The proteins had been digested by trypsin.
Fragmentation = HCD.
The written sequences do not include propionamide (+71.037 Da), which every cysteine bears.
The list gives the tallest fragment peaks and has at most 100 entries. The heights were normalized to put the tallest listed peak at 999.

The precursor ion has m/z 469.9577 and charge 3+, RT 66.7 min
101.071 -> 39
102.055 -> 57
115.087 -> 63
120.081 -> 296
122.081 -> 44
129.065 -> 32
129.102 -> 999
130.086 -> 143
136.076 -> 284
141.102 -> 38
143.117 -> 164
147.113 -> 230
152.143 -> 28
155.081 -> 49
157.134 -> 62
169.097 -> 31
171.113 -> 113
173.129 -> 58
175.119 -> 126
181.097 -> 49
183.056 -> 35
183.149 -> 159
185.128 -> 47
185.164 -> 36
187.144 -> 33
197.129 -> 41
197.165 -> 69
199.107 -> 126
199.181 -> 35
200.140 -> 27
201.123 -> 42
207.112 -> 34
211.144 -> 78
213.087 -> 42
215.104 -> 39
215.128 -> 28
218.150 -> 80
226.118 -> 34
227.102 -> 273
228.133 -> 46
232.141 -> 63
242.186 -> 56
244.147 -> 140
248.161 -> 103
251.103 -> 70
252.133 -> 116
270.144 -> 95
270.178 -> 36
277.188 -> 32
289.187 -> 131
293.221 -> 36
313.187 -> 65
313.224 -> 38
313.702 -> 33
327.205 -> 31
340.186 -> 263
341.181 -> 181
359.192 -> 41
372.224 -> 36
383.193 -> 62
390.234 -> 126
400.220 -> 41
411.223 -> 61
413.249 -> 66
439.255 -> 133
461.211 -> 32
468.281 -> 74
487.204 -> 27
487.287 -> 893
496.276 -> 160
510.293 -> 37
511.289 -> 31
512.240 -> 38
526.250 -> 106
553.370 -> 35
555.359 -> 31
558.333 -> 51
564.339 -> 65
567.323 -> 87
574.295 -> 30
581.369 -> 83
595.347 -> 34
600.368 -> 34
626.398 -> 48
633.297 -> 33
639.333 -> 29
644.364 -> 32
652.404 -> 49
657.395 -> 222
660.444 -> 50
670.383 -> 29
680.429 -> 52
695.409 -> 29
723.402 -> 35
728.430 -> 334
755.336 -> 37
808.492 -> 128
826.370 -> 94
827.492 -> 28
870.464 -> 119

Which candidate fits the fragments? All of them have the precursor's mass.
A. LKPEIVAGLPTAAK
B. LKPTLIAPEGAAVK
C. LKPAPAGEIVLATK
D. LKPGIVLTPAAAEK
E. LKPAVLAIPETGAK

A, which is LKPEIVAGLPTAAK.

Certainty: 99%
Fragment ions: 102.06 = Imm-E | 129.10 = y1-H2O | 130.09 = y1-NH3 | 147.11 = y1 | 200.14 = y2-H2O | 201.12 = y2-NH3 | 218.15 = y2 | 228.13 = internal VAG | 242.19 = b2 | 244.15 = y5++ | 252.13 = internal PTA-H2O | 270.14 = internal PTA | 289.19 = y3 | 340.19 = internal PEI | 341.18 = internal PTAA | 372.22 = y4-H2O | 390.23 = y4 | 439.26 = internal PEIV | 468.28 = b4 | 487.29 = y5 | 510.29 = internal PEIVA | 553.37 = a5 | 564.34 = b5-NH3 | 581.37 = b5 | 600.37 = y6 | 657.40 = y7 | 680.43 = b6 | 728.43 = y8 | 808.49 = b8 | 827.49 = y9